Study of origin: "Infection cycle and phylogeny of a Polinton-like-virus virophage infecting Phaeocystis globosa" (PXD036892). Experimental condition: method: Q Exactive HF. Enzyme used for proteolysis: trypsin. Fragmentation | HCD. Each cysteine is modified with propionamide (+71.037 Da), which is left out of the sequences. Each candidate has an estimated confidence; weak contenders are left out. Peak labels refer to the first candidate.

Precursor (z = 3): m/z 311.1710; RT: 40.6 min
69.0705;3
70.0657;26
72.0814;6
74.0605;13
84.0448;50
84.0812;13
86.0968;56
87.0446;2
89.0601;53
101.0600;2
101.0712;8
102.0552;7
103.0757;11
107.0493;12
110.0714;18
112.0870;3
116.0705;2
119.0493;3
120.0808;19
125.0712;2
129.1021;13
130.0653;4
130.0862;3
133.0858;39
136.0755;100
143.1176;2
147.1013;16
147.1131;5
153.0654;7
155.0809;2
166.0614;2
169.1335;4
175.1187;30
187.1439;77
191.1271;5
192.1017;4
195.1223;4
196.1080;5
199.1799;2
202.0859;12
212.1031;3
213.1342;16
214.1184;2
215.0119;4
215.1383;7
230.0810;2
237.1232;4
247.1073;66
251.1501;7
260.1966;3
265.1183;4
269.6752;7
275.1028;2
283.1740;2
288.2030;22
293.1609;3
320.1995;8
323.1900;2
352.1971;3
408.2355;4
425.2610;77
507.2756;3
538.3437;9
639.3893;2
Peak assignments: 74.0605 [T immonium]; 84.0448 [E-H2O immonium]; 86.0968 [L/I immonium]; 102.0552 [a1]; 110.0714 [H immonium]; 112.0870 [R-NH3 immonium]; 136.0755 [Y immonium]; 175.1187 [y1]; 213.1342 [y3^2]; 265.1183 [a2]; 269.6752 [y4^2]; 275.1028 [b2-H2O]; 288.2030 [y2]; 320.1995 [y5^2]; 352.1971 [internal TIH]; 408.2355 [y3-NH3]; 425.2610 [y3]; 538.3437 [y4]; 639.3893 [y5]
Candidates:
* EYTIHLR	99%
Modified residues: none
Monoisotopic mass: 930.4923 Da
Precursor mass error: -1.2 ppm
Intensity explained: 47%
Bonds covered: 5 of 6
Observed mass: 930.491 Da